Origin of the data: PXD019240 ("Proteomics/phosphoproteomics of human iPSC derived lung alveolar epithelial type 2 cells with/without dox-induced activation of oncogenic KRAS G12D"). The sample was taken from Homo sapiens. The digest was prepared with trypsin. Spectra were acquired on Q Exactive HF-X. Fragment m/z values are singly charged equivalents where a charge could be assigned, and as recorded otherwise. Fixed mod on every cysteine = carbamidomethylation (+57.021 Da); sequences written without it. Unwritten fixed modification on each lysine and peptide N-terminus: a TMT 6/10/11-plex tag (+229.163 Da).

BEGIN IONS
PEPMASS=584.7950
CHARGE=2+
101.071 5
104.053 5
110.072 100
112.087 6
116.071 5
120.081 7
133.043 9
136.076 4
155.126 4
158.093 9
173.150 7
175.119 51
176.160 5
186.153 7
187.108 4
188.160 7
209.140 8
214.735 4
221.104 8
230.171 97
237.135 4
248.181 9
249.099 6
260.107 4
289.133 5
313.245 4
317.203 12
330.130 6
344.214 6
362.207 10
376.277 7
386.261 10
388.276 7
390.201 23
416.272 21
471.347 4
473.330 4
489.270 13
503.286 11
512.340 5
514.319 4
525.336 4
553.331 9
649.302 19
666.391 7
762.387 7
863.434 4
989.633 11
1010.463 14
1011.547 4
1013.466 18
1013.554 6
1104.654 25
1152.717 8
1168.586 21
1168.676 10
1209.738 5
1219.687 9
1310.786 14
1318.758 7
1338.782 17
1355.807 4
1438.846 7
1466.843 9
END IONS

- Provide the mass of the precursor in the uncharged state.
  A neutral mass of 1167.575 Da follows from (m/z − 1.00728) × 2.

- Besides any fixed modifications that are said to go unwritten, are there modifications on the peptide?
  Nope.

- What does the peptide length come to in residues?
  7 residues long.

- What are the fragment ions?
  175.12 → y1
390.20 → b1
489.27 → b2
649.30 → b3
762.39 → b4
863.43 → b5
158.09 → y1-NH3
289.13 → y2-NH3
362.21 → a1
1168.59 → parent
104.05 → immonium M
112.09 → immonium R-NH3
133.04 → immonium C(cam)
230.17 → whole tag

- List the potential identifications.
  CVCITMR
Estimated confidence: very high
Other possibilities: none